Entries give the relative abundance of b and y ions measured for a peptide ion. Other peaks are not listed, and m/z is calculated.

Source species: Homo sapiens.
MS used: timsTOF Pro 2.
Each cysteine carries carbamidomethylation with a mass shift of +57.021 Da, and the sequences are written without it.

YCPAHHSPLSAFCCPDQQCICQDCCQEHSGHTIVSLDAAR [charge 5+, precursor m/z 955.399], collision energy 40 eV
	1172.4968 [416] y20(2+)
	1139.6167 [377] y11
	1028.4521 [999] y18(2+)
	1014.9111 [522] b17(2+)
	950.8818 [971] b16(2+)
	945.5364 [439] y9
	890.9234 [749] y16(2+)
	844.8420 [721] b14(2+)
	766.3090 [350] b6
	731.4046 [228] y7
	684.8113 [394] b12(2+)
	632.3362 [577] y6
	629.2501 [716] b5
	611.2771 [843] b11(2+)
	541.8013 [699] y10(2+)
	427.1741 [283] b7(2+)

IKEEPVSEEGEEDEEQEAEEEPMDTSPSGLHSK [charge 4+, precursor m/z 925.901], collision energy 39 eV
	1385.6366 [323] y13
	1271.5273 [559] b22(2+)
	1256.5940 [394] y12
	1223.0010 [343] b21(2+)
	1159.5413 [292] y11
	1158.4797 [466] b20(2+)
	1115.4762 [481] y20(2+)
	1093.9584 [784] b19(2+)
	1050.9550 [328] y19(2+)
	1041.5099 [446] b9
	986.4337 [451] y18(2+)
	922.4044 [369] y17(2+)
	913.4738 [518] y9
	865.3680 [594] b15(2+)
	857.8831 [789] y16(2+)
	812.4261 [277] y8
	800.8467 [999] b14(2+)
	757.8432 [461] y14(2+)
	725.3940 [681] y7
	696.3926 [384] b6
	628.8006 [415] y12(2+)
	628.3413 [671] y6
	541.3093 [338] y5
	514.7540 [328] y10(2+)
	500.2715 [471] b4
	457.2405 [948] y9(2+)
	363.2007 [620] y7(2+)

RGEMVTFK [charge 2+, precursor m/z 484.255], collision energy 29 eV
	821.3975 [341] b7
	674.3290 [475] b6
	573.2814 [536] b5
	494.2973 [605] y4
	474.2129 [987] b4
	395.2289 [329] y3
	343.1725 [325] b3
	294.1812 [999] y2

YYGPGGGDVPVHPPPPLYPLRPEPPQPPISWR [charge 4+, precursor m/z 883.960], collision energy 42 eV
	1669.9172 [214] y14
	1303.6793 [464] y11
	1199.5480 [415] b12
	1167.6415 [531] y20(2+)
	1119.1151 [361] y19(2+)
	1077.5840 [210] y9
	1070.5887 [348] y18(2+)
	1062.4891 [294] b11
	1022.0624 [593] y17(2+)
	980.5312 [999] y8
	835.4623 [602] y14(2+)
	767.2995 [424] b8
	755.4199 [352] y6
	697.3304 [620] b14(2+)
	652.2726 [455] b7
	600.2776 [410] b12(2+)
	561.3143 [660] y4
	442.2429 [178] y7(2+)
	384.1554 [272] b3
	327.1339 [424] b2

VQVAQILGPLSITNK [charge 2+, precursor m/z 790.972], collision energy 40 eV
	1353.8101 [468] y13
	1254.7416 [421] y12
	1183.7045 [479] y11
	1055.6459 [390] y10
	942.5618 [593] y9
	829.4778 [650] y8
	809.4880 [562] b8
	772.4564 [541] y7
	752.4665 [536] b7
	675.4036 [708] y6
	639.3824 [999] b6
	562.3195 [666] y5
	526.2984 [427] b5
	475.2875 [489] y4
	398.2398 [942] b4
	362.2034 [765] y3
	327.2027 [552] b3
	228.1343 [172] b2

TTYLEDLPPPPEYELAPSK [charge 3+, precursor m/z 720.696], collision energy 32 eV
	1227.6256 [421] y11
	1130.5729 [810] y10
	1033.5200 [431] y9
	979.4933 [479] y17(2+)
	836.4036 [999] b7
	723.3196 [747] b6
	662.8428 [852] y12(2+)
	614.3164 [447] y11(2+)
	479.2500 [463] b4
	402.2347 [531] y4
	366.1660 [757] b3

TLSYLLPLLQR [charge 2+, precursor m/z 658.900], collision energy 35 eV
	1102.6619 [265] y9
	1015.6299 [277] y8
	852.5665 [449] y7
	739.4825 [405] y6
	626.3984 [999] y5
	578.3184 [193] b5
	529.3456 [461] y4
	465.2344 [726] b4

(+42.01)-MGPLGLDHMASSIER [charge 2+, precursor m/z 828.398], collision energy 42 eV
	1482.7369 [547] y14
	1481.6763 [785] b14
	1425.7155 [285] y13
	1328.6627 [484] y12
	1215.5786 [698] y11
	1158.5571 [428] y10
	1065.4856 [777] b10
	1045.4731 [983] y9
	930.4462 [753] y8
	793.3873 [729] y7
	662.3468 [809] y6
	591.3097 [999] y5
	498.2381 [103] b5
	328.1326 [872] b3

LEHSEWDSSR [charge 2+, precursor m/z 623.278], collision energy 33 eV
	1003.4228 [393] y8
	866.3639 [999] y7
	782.3468 [210] b6
	779.3318 [442] y6
	650.2892 [396] y5
	380.1928 [170] b3
	349.1830 [175] y3

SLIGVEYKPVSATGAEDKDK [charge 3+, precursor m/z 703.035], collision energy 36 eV
	1345.7362 [44] b13
	1345.6958 [48] y13
	1244.6885 [85] b12
	1217.6008 [460] y12
	1173.6514 [105] b11
	1120.5481 [94] y11
	1086.6194 [58] b10
	1021.4797 [150] y10
	987.5510 [74] b9
	953.9915 [431] y18(2+)
	934.4476 [247] y9
	897.4494 [999] y17(2+)
	890.4982 [56] b8
	868.9387 [235] y16(2+)
	863.4105 [521] y8
	859.4358 [121] b17(2+)
	819.4045 [235] y15(2+)
	801.9223 [85] b16(2+)
	762.4033 [8] b7
	762.3629 [456] y7
	754.8832 [139] y14(2+)
	705.3414 [100] y6
	673.3718 [92] b13(2+)
	673.3515 [206] y13(2+)
	634.3043 [224] y5
	609.3041 [165] y12(2+)
	599.3399 [48] b6
	587.3293 [57] b11(2+)
	560.7776 [105] y11(2+)
	511.2435 [112] y10(2+)
	505.2617 [345] y4
	494.2791 [140] b9(2+)
	470.2973 [89] b5
	467.7274 [95] y9(2+)
	432.2089 [140] y8(2+)
	390.2347 [328] y3
	381.6851 [120] y7(2+)
	371.2289 [184] b4
	314.2074 [101] b3
	262.1397 [83] y2
	201.1234 [132] b2

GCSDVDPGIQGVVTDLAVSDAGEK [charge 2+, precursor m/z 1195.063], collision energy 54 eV
	1601.8381 [320] y16
	1488.7540 [968] y15
	1385.6366 [427] b14
	1360.6954 [458] y14
	1204.6056 [618] y12
	1185.5205 [320] b12
	1105.5371 [351] y11
	1086.4520 [946] b11
	1029.4305 [526] b10
	1004.4895 [183] y10
	901.3720 [465] b9
	776.3785 [717] y8
	705.3414 [938] y7
	634.2137 [679] b6
	606.2729 [153] y6
	519.2409 [480] y5
	519.1868 [724] b5
	420.1183 [999] b4

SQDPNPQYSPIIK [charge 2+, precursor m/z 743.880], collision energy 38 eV
	1271.6631 [411] y11
	1156.6361 [999] y10
	945.5404 [445] y8
	930.3952 [613] b8
	848.4876 [495] y7
	767.3318 [663] b7
	720.4291 [781] y6
	639.2733 [839] b6
	557.3657 [781] y5
	470.3337 [621] y4
	331.1248 [806] b3